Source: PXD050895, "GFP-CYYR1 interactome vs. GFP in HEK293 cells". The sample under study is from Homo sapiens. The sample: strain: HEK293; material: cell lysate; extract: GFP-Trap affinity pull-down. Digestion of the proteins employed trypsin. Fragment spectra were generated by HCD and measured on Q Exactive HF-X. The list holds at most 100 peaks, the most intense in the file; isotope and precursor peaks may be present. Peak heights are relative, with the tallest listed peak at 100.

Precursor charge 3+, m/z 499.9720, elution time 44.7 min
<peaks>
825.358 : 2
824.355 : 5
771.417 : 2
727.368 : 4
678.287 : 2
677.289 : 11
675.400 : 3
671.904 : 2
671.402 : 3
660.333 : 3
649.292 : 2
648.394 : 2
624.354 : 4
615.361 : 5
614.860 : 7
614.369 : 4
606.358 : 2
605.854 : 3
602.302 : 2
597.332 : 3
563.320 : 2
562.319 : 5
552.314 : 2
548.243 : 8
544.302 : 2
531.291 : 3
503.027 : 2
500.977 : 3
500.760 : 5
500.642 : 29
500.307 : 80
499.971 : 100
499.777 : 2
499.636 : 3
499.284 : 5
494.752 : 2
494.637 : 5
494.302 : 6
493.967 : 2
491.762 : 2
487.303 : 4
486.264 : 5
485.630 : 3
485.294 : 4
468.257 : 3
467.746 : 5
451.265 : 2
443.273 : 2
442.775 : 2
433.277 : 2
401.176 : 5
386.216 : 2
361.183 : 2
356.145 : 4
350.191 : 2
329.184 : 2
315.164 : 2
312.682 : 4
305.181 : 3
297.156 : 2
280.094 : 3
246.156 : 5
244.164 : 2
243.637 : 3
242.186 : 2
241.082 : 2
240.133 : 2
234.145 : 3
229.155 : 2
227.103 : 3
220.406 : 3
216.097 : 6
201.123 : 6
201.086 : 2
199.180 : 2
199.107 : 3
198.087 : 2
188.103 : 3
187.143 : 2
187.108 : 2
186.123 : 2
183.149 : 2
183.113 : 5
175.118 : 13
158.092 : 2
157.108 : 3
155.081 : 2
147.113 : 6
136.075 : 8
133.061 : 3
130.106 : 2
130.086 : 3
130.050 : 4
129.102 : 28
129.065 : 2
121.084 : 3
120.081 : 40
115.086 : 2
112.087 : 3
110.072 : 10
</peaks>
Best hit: RIPFTLRPQTLR, probability 99%
PTMs: none; Molecular formula: C68H116N22O16; Monoisotopic mass: 1496.8940 Da; Precursor error: +0.1 ppm; Intensity explained: 51%; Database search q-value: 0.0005; Protein: Intron Large complex component GCFC2 (GCFC2, P16383); Location: 188-199; Order not fixed by the main ion series: P3-R7, P8-T10
Explained peaks: 499.971 is parent 3+; 500.307 is parent 3+ M+1; 120.081 is Imm-F; 500.642 is parent 3+ M+2; 175.118 is y1; 614.860 is y10 2+; 615.361 is internal-PFTLR; 500.977 is parent 3+ M+3; 671.402 is y11 2+; 157.108 is y1-H2O; 121.084 is Imm-F M+1; 112.087 is Imm-R-NH3; 597.332 is y5-NH3; 605.854 is b10 2+; 493.967 is parent-H2O 3+; 606.358 is b10 2+ M+1; 158.092 is y1-NH3; 442.775 is b7 2+; 186.123 is y3-H2O 2+; 671.904 is y11 2+ M+1; 443.273 is b7 2+ M+1
Probably co-isolated: RDEFEFLEKASK (3+, m/z 500.26): 147.113 is y1; 234.145 is y2; 305.181 is y3; 401.176 is b3; 433.277 is y4; 548.243 is b4; 562.319 is y5; 675.400 is y6; 677.289 is b5; 824.355 is b6